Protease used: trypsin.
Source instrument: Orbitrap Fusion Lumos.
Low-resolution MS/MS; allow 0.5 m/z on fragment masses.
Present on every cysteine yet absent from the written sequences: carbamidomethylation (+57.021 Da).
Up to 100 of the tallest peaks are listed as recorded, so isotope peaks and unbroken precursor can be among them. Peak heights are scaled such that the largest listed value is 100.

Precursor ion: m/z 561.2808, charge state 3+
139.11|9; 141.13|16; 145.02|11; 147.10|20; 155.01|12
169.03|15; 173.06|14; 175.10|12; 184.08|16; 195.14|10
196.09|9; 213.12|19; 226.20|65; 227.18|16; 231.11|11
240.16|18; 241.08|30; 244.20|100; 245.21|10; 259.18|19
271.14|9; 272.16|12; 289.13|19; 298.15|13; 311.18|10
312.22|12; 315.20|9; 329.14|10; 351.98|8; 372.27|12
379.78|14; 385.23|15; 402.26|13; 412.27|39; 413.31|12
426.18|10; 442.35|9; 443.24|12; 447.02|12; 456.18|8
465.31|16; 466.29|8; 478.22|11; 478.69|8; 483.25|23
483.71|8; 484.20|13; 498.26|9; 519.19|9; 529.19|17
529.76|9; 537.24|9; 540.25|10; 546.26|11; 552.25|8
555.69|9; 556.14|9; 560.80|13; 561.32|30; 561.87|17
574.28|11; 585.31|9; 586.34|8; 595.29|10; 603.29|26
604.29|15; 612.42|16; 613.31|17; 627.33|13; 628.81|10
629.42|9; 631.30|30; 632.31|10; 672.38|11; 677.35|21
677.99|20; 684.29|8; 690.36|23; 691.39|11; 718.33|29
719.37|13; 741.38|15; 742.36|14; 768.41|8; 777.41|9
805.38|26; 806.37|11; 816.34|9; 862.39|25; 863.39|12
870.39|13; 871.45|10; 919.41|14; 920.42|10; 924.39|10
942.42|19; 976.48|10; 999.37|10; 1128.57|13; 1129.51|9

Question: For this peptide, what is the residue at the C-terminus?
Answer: Lysine, i.e. K.

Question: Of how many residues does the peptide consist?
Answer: It has 15 residues.

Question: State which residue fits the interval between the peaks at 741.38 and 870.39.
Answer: The residue mass of glutamate (E) is 129.04, which matches the gap of 129.01.

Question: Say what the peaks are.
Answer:
y1	147.10
y2-H2O	226.20
b2-H2O	240.16
b2-NH3	241.08
y2	244.20
y3-NH3	298.15
b3-H2O	311.18
y3	315.20
b3	329.14
y4	412.27
y4 13C	413.31
b4	426.18
b12^3+	456.18
y5-H2O	465.31
y5	483.25
y6-NH3	595.29
y6	612.42
y11^2+	628.81
y12^2+	677.35
b12^2+	684.29
y7	741.38
b14^2+ or y14-H2O^2+	768.41
y14^2+	777.41
y8	870.39
y9	999.37
y10	1128.57
y10 13C	1129.51

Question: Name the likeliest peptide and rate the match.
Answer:
- KEAPKEEEEEAPAPK (prob. 0.99)

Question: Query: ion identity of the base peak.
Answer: m/z 244.20 = y2; the last 2 residues (PK), charge 1+.

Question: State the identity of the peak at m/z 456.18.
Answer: m/z 456.18, ion b12^3+, the first 12 residues (KEAPKEEEEEAP), charge 3+.

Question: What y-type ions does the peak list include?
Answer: y1, y2, y3, y4, y5, y6, y7, y8, y9, y10, y11, y12 and y14.